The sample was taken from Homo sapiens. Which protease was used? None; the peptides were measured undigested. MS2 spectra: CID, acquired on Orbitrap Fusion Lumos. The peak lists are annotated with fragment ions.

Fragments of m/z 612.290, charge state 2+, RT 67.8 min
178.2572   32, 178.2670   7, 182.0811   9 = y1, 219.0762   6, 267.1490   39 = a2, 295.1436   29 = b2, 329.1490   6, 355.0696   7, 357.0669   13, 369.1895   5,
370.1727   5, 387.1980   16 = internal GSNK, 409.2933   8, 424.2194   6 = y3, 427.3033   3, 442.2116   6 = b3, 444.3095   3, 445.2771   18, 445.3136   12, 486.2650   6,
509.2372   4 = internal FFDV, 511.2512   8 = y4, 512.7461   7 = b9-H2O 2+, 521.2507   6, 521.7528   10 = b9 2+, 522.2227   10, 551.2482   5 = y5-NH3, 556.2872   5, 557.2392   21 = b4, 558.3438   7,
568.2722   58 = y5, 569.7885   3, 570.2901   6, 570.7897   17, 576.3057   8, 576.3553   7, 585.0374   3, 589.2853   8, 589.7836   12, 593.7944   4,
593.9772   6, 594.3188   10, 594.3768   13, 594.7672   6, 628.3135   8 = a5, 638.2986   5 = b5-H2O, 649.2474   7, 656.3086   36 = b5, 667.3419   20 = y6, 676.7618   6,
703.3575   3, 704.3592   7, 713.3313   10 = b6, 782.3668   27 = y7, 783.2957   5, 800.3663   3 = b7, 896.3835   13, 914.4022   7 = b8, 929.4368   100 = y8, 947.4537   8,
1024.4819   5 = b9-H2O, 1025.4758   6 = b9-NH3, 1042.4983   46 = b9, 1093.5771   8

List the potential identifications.
FFFDVGSNKY
Confidence: very high
Competing matches: none found

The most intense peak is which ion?
The signal at m/z 929.4368 corresponds to y8, namely the last 8 residues (FDVGSNKY), charge 1+.

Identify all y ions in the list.
y1, y3, y4, y5, y6, y7 and y8.